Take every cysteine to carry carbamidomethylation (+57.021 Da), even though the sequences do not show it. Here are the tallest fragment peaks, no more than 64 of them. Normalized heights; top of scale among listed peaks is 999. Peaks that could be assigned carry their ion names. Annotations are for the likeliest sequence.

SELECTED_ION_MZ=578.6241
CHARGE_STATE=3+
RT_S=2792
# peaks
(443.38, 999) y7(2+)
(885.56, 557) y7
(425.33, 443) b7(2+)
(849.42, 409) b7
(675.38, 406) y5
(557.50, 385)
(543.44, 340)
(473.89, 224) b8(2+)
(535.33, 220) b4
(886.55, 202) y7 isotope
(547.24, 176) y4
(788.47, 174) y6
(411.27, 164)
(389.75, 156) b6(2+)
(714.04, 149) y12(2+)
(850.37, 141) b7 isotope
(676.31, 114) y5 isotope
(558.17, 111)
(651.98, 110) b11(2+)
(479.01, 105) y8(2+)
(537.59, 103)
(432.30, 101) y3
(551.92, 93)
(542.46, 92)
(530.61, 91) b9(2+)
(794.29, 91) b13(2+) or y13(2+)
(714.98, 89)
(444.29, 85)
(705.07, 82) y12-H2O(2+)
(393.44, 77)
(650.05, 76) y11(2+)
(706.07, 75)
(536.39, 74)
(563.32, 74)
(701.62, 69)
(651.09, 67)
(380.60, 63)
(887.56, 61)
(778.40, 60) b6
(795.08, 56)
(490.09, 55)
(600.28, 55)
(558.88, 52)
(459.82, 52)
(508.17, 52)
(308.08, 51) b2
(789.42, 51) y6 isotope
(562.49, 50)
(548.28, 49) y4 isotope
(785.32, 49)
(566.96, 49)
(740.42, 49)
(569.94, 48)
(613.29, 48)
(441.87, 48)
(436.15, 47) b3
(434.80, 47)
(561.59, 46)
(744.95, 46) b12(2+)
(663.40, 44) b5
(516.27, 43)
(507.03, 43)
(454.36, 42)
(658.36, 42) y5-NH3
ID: M[+15.9949]CQVKDAPIQDWVK (very strong, 99%)
Mass error: +13.1 ppm
Explained intensity: 65%
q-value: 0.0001
Observed mass: 1732.850 Da
Order taken from the database: M1-C2, V13-K14

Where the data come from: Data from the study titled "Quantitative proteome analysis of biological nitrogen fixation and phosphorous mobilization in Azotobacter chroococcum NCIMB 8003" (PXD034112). Conditions of this sample: organism: Azotobacter chroococcum; strain: NCIMB 8003; material: cells. Digestion enzyme: trypsin. How were the spectra acquired? On Orbitrap Fusion, using CID. Low-resolution MS/MS; allow 0.5 m/z on fragment masses.